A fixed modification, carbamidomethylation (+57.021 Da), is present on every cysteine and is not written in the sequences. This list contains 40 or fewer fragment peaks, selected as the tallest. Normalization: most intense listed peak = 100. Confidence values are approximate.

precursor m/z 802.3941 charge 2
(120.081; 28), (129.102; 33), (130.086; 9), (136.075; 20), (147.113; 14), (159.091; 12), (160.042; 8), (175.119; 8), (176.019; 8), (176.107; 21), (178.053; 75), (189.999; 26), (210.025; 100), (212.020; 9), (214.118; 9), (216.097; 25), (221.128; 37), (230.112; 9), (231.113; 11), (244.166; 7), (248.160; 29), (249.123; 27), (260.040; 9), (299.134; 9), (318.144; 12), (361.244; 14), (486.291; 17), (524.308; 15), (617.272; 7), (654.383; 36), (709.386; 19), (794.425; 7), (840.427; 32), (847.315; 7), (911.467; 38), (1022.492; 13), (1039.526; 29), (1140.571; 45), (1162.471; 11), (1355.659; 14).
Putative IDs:
1) FTSQTQAMNAYITK (99%)
Modified residues: none | Chemical formula: C70H110N18O23S | Theoretical neutral mass: 1602.7712 Da | Mass error: +1.5 ppm | Cleavages seen: 10 of 13 | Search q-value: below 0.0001
Ions assigned:
(120.081; 28) Imm-F, (129.102; 33) y1-18, (130.086; 9) y1-17, (136.075; 20) Imm-Y, (147.113; 14) y1, (159.091; 12) unknown, (160.042; 8) unknown, (175.119; 8) unknown, (176.019; 8) unknown, (176.107; 21) unknown, (178.053; 75) unknown, (189.999; 26) unknown, (210.025; 100) unknown, (212.020; 9) unknown, (214.118; 9) unknown, (216.097; 25) internal SQ, (221.128; 37) a2, (230.112; 9) internal QT, (231.113; 11) b2-18, (244.166; 7) unknown, (248.160; 29) y2, (249.123; 27) b2, (260.040; 9) unknown, (299.134; 9) unknown, (318.144; 12) b3-18, (361.244; 14) y3, (486.291; 17) unknown, (524.308; 15) y4, (617.272; 7) unknown, (654.383; 36) unknown, (709.386; 19) y6, (794.425; 7) unknown, (840.427; 32) y7, (847.315; 7) unknown, (911.467; 38) y8, (1022.492; 13) y9-17, (1039.526; 29) y9, (1140.571; 45) y10, (1162.471; 11) unknown, (1355.659; 14) y12.

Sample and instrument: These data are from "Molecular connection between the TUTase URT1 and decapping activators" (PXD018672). Species sampled: Arabidopsis thaliana. The digesting enzyme was trypsin.